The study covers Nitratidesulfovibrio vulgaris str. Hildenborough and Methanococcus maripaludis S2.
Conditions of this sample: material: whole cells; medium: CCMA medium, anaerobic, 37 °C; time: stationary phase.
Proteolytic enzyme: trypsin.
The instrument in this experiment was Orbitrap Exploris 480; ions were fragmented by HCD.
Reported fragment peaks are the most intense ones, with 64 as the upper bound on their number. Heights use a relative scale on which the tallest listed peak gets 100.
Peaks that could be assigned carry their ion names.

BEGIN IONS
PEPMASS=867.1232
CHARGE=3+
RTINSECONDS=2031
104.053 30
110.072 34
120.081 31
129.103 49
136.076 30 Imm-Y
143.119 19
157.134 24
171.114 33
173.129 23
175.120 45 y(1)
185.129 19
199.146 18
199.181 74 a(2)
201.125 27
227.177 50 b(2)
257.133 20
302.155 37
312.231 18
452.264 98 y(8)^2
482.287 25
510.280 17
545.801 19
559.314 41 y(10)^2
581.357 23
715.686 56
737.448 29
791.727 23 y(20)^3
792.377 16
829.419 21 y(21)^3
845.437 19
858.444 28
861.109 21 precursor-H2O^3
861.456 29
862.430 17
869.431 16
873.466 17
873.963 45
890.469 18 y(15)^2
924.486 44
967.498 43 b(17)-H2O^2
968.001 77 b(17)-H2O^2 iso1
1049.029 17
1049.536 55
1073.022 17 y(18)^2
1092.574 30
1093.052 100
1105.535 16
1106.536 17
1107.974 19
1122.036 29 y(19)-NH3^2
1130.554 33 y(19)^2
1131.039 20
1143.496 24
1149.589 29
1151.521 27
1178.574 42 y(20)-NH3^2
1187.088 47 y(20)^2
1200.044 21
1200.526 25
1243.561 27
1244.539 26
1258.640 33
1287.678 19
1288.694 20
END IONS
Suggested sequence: IIIDYSDVERYDVDAIAGRPYR
Chance of being right: 0.90
PTMs: none
Intensity explained: 35%
Species: Nitratidesulfovibrio vulgaris
Precursor neutral mass: 2598.348 Da